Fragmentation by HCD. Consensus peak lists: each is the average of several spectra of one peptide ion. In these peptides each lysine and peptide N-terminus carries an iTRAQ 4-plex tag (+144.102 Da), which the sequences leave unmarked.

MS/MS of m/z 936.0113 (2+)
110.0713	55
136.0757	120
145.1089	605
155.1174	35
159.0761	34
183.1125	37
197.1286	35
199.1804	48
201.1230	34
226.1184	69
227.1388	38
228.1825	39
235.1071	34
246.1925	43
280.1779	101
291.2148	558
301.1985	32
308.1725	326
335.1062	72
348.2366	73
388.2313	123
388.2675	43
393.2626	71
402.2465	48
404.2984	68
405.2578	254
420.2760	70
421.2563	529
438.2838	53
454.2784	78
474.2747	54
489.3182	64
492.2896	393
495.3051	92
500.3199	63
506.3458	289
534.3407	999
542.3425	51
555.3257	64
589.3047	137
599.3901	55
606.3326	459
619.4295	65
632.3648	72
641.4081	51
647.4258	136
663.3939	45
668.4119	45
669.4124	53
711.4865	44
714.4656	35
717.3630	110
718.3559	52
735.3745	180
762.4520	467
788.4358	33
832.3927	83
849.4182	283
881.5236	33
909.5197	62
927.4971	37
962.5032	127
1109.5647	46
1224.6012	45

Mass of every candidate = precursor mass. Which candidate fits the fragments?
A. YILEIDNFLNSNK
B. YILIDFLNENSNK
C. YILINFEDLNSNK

It is B, YILIDFLNENSNK. The matched b and y ions number 8 for A, 15 for B and 9 for C.

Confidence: 99%
Ions assigned: 136.0757 -> Y immonium; 145.1089 -> intact tag; 280.1779 -> a1; 291.2148 -> y1; 308.1725 -> b1; 388.2313 -> y2-NH3; 393.2626 -> a2; 405.2578 -> y2; 421.2563 -> b2; 474.2747 -> y3-H2O; 492.2896 -> y3; 506.3458 -> a3; 534.3407 -> b3; 589.3047 -> y4-NH3; 606.3326 -> y4; 619.4295 -> a4; 647.4258 -> b4; 717.3630 -> y5-H2O; 718.3559 -> y5-NH3; 735.3745 -> y5; 762.4520 -> b5; 832.3927 -> y6-NH3; 849.4182 -> y6; 881.5236 -> a6; 909.5197 -> b6; 927.4971 -> prec-NH3(2+); 962.5032 -> y7; 1109.5647 -> y8; 1224.6012 -> y9